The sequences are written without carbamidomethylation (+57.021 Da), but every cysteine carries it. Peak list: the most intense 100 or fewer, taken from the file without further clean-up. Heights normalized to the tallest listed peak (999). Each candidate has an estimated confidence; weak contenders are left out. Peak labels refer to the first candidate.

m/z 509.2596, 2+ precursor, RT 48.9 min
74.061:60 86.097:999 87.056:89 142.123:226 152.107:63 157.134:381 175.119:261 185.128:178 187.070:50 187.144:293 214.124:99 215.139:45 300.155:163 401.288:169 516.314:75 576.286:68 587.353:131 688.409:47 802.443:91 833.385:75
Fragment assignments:
175.119,y1+
576.286,y5+
833.385,y8+
185.128,b2+
300.155,b3+
157.134,a2+
187.070,internal DA
86.097,immonium L/I
Possible identities:
- ALDAAGASWR (confidence 90%)
Elemental formula: C44H68N14O14
Calculated mass: 1016.5039 Da
Mass error: +0.7 ppm
Share of listed intensity explained: 61%
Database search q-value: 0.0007
Observed mass: 1016.505 Da

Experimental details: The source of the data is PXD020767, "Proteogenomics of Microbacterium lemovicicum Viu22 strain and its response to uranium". Species of origin: Microbacterium sp. LEw-1055. Sample conditions: strain: Viu22. Proteins were digested with trypsin. For these measurements the instrument was Q Exactive HF.